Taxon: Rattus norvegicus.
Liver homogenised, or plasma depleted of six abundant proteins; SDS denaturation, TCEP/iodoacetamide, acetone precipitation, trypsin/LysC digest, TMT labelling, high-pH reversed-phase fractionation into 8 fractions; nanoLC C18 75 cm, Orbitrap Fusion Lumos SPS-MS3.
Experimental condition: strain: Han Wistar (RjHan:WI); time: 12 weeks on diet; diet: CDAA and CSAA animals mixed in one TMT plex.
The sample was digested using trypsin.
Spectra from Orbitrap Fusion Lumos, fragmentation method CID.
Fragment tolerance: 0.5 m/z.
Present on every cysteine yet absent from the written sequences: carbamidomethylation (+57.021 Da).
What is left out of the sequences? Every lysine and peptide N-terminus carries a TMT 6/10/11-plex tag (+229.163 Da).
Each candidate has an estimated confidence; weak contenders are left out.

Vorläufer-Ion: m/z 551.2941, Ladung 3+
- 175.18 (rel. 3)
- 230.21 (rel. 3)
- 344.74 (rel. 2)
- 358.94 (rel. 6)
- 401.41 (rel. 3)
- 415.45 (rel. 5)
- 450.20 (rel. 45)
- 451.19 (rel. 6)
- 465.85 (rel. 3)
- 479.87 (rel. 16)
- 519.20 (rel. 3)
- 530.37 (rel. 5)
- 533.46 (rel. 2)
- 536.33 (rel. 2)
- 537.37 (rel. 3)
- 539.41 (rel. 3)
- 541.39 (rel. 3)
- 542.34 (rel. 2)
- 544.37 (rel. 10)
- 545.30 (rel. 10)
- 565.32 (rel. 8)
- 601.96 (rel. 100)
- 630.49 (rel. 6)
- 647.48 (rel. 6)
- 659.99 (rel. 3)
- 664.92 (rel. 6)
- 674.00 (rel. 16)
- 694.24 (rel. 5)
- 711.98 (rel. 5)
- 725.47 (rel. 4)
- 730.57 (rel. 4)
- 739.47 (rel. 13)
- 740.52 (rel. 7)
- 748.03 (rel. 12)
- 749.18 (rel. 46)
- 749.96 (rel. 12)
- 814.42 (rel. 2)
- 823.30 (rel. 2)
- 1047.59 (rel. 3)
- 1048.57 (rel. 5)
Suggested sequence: EKIEEN[Deamidated]GSMR [firm]
Modified residues: deamidation on N6
Formula: C63[13C]8H120N16[15N]2O24S
Precursor mass error: -2.9 ppm
Share of listed intensity explained: 62%
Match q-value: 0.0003
Residues whose order the peaks leave open: K2-I3
Annotation: y(1) = 175.18, b(3)++ = 415.45, y(4) = 450.20, y(4) iso1 = 451.19, b(4)++ = 479.87, b(5)++ = 544.37, y(5) = 565.32, b(6)++ = 601.96, b(7)++ = 630.49, y(9)++ = 647.48, b(8)-H2O++ = 664.92, b(8)++ = 674.00, y(6) = 694.24, b(9)++ = 739.47, y(7) = 823.30